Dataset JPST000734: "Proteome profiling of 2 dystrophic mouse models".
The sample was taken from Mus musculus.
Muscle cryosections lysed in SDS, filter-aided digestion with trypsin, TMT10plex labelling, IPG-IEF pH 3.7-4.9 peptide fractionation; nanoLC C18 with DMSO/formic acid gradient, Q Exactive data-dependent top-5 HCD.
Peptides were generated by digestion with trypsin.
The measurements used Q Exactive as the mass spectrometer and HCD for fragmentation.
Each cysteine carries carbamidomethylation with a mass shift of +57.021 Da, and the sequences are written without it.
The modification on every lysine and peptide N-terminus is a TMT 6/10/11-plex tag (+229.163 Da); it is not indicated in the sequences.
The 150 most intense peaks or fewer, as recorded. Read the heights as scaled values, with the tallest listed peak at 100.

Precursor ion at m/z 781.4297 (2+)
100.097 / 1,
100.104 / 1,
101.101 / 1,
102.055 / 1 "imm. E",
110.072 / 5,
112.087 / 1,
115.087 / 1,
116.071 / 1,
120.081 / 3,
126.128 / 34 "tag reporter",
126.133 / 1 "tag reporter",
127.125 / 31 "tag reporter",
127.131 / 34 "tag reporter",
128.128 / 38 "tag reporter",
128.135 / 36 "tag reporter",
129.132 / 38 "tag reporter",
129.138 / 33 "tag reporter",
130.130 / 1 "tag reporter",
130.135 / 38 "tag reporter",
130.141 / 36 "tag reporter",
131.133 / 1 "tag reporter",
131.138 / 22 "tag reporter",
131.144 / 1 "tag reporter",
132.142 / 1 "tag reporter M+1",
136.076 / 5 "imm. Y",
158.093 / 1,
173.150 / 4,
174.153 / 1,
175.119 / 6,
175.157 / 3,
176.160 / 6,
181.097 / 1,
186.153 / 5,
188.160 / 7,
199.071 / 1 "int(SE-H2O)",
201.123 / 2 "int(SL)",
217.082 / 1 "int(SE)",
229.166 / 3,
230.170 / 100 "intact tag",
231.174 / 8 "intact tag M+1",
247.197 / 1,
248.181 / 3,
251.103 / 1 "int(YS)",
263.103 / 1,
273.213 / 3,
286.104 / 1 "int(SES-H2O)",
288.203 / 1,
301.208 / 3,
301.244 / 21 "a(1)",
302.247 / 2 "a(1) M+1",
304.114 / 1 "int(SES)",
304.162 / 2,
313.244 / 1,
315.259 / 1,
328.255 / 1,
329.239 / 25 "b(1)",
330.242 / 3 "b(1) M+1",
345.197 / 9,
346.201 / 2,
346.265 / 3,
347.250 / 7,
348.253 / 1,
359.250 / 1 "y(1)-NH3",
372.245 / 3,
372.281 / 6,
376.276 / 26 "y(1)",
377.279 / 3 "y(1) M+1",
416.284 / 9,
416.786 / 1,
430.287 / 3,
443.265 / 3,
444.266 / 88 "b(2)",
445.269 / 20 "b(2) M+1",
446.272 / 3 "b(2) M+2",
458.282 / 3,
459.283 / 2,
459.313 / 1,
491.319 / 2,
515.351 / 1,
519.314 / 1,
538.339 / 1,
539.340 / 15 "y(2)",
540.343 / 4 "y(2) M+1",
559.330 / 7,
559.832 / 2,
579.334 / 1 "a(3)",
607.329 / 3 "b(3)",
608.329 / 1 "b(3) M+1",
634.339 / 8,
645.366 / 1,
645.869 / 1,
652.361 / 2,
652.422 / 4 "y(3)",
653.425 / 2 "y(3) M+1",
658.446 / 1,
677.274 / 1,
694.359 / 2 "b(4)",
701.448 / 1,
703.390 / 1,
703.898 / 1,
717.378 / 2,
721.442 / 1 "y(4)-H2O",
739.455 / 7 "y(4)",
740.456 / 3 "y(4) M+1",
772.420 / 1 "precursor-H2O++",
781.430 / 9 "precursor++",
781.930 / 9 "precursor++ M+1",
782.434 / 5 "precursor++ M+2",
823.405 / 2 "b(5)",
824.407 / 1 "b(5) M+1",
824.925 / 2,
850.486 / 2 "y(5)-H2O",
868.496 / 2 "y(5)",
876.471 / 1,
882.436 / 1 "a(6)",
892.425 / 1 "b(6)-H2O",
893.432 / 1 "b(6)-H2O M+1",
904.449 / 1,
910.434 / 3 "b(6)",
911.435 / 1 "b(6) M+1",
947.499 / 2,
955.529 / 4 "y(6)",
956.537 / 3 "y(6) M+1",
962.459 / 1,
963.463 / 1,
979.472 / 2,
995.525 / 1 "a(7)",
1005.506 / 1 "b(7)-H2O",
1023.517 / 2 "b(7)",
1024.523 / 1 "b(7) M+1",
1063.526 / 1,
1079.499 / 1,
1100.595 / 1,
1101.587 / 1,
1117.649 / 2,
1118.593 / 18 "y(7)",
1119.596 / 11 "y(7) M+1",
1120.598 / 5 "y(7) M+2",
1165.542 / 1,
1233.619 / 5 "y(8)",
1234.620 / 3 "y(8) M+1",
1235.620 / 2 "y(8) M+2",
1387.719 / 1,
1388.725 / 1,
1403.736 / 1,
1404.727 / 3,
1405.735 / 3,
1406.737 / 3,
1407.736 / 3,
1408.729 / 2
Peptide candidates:
#1 VN[Deamidated]YSESLYK - very strong
PTMs: deamidation on N2 | Monoisotopic mass: 1560.8441 Da | Matched intensity: 82% | Backbone bonds with an ion: 8 of 8 | Protein: Nebulin (Neb, A0A571BF58) | Location: 2989-2997 | Organism: Mus musculus | Measured neutral mass: 1560.845 Da